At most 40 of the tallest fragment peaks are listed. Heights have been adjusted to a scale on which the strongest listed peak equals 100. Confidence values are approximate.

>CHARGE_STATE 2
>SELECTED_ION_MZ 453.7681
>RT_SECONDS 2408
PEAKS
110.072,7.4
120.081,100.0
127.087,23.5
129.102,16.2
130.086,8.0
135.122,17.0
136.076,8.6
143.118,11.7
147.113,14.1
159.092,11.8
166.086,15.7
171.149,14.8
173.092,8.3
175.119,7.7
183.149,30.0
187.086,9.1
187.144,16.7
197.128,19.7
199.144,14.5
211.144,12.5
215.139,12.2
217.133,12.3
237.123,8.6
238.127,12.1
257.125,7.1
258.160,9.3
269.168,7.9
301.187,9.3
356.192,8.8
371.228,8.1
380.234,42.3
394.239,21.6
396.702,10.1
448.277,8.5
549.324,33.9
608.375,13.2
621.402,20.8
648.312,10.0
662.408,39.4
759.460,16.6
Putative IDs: {"FPLTSTLK": "almost certain, 99%"}
Chemical formula: C43H71N9O12 | Error: -0.6 ppm | Observed mass: 905.522 Da | Residues whose order the peaks leave open: S5-L7
Peak labels:
120.081: imm(F)
129.102: y1-H2O
130.086: y1-NH3
147.113: y1
183.149: internal-PL-CO
187.144: internal-LT-CO
197.128: internal-LT-H2O
211.144: internal-PL
215.139: internal-LT
217.133: a2
371.228: y7-H2O(2+)
380.234: y7(2+)
448.277: y4
549.324: y5
662.408: y6
759.460: y7

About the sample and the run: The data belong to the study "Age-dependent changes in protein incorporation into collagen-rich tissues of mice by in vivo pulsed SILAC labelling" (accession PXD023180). The sample was taken from Mus musculus. Conditions of this sample: treatment: pulsed SILAC heavy lysine diet. The peptides come from proteins digested with trypsin. Ions fragmented via HCD.